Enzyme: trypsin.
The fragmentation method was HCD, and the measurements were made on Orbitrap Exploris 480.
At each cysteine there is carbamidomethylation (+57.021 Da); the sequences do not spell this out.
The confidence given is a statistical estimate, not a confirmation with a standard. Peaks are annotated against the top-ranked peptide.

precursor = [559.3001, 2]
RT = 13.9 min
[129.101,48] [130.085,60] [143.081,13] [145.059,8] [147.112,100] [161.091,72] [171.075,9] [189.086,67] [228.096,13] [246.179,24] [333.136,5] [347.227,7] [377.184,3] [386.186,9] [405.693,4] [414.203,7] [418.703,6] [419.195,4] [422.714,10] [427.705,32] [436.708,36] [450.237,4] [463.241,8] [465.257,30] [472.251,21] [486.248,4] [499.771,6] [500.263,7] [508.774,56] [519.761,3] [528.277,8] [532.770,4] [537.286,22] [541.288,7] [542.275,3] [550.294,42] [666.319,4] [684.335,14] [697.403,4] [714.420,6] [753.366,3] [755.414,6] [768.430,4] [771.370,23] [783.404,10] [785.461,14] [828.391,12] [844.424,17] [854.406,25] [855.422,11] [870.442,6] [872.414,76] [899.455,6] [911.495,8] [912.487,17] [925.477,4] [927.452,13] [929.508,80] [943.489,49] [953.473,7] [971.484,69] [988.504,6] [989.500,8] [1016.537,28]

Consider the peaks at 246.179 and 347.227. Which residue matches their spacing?
Subtraction gives 101.048, which matches the residue mass of threonine (T) (101.048).

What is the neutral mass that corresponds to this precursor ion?
(m/z − 1.00728) × 2 = 1116.586 Da.

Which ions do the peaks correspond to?
ion	m/z
y1	147.112
y2	246.179
y3	347.227
y6	714.420
y7	785.461
y9	929.508
y9(2+)	465.257
y10	1016.537
y10(2+)	508.774
b2	189.086
b4	333.136
b8	771.370
b8(2+)	386.186
b9	872.414
b9(2+)	436.708
b10	971.484
b10(2+)	486.248
y1-H2O	129.101
y1-NH3	130.085
y5-NH3	541.288
y7-NH3	768.430
y9-H2O	911.495
y9-NH3	912.487
y10-H2O(2+)	499.771
y10-NH3(2+)	500.263
b2-H2O	171.075
b3-H2O	228.096
b8-H2O	753.366
b8-H2O(2+)	377.184
b9-H2O	854.406
b9-H2O(2+)	427.705
b10-H2O	953.473
a2	161.091
a9	844.424
a10	943.489
precursor-H2O(2+)	550.294
int. SG	145.059

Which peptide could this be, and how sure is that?
TSGSARPNTVK 99%

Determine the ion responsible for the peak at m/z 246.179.
Assignment for m/z 246.179: y2, i.e. the last 2 residues (VK), charge 1+.

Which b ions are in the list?
b2, b4, b8, b9 and b10.

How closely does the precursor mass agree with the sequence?
Calculated m/z 559.3016 implies an error of -2.8 ppm.

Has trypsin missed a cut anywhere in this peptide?
No missed sites.